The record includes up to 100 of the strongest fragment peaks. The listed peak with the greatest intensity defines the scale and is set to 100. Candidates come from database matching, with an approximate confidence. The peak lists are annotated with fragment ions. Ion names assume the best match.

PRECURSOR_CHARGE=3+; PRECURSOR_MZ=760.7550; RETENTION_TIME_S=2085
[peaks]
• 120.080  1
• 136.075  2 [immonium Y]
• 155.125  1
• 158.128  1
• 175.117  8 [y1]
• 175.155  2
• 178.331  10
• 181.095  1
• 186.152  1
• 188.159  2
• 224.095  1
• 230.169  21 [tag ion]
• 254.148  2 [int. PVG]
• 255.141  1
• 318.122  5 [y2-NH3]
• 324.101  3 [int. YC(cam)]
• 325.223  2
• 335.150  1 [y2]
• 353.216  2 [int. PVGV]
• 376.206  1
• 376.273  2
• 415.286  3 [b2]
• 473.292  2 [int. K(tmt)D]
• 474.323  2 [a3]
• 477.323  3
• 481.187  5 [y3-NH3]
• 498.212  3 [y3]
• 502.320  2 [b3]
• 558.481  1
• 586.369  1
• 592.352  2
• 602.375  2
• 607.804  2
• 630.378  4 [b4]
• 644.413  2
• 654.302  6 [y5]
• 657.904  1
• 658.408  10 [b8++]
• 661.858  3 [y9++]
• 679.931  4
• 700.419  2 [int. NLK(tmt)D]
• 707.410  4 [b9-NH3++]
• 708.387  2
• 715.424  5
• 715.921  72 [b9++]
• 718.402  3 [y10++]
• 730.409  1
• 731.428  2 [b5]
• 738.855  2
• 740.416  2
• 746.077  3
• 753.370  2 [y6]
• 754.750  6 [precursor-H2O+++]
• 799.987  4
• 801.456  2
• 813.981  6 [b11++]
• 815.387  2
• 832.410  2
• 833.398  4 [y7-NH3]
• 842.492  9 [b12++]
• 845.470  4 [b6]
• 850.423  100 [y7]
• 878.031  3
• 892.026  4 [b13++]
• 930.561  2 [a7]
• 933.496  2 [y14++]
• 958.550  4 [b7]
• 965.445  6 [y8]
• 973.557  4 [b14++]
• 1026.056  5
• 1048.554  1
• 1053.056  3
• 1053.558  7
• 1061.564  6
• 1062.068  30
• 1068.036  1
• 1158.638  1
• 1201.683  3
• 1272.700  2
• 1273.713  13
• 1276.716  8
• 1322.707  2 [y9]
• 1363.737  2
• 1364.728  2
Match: K(tmt)GSQTNLK(tmt)DPVGVYC(cam)R (0.75) / (tmt)-KGSQTNLK(tmt)DPVGVYC(cam)R (0.20)
From protein: Kinesin-like protein KIF23 (KIF23, Q02241)
Precursor neutral mass: 2279.243 Da

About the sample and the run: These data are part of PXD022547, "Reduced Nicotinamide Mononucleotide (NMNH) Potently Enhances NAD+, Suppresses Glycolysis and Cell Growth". The sample derives from Homo sapiens. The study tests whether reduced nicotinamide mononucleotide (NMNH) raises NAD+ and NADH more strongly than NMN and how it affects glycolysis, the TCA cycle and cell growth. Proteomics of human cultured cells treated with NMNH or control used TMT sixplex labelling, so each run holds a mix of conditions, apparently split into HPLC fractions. Conditions of this sample: material: cultured cells. Enzyme used for proteolysis: trypsin. The instrument in this experiment was Orbitrap Fusion Lumos; ions were fragmented by HCD.